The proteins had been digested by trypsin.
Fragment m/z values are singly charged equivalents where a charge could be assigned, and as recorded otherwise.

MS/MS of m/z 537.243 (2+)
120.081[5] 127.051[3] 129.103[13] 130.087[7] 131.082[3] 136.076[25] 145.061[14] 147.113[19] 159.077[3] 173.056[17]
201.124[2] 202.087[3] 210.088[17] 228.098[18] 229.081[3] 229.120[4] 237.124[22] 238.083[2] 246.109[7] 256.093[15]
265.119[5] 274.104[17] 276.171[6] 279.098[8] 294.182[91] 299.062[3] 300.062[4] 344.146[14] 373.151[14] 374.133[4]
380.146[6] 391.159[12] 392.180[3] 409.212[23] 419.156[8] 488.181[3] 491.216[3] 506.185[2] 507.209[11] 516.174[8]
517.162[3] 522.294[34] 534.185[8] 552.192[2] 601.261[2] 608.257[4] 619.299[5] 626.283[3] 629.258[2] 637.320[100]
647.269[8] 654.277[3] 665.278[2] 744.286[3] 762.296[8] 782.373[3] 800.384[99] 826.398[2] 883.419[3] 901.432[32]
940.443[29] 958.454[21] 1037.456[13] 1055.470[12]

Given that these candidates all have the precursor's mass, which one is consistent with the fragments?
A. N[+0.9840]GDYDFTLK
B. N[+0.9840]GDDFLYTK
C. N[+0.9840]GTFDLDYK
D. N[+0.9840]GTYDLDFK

N[+0.9840]GTYDLDFK, choice D.

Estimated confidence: very strong, 99%
Explained peaks:
mz,ion
147.113,y1+
294.182,y2+
409.212,y3+
522.294,y4+
637.320,y5+
800.384,y6+
901.432,y7+
958.454,y8+
173.056,b2+
274.104,b3+
552.192,b5+
665.278,b6+
129.103,y1-H2O+
130.087,y1-NH3+
276.171,y2-H2O+
392.180,y3-NH3+
782.373,y6-H2O+
883.419,y7-H2O+
940.443,y8-H2O+
256.093,b3-H2O+
419.156,b4-H2O+
534.185,b5-H2O+
647.269,b6-H2O+
762.296,b7-H2O+
145.061,a2+
246.109,a3+
131.082,internal GT-CO
159.077,internal GT
201.124,internal DL-CO
229.120,internal DL
237.124,internal TY-CO
265.119,internal TY
279.098,internal YD
344.146,internal DLD
380.146,internal TYD
491.216,internal DLDF
507.209,internal YDLD
120.081,Imm-F
136.076,Imm-Y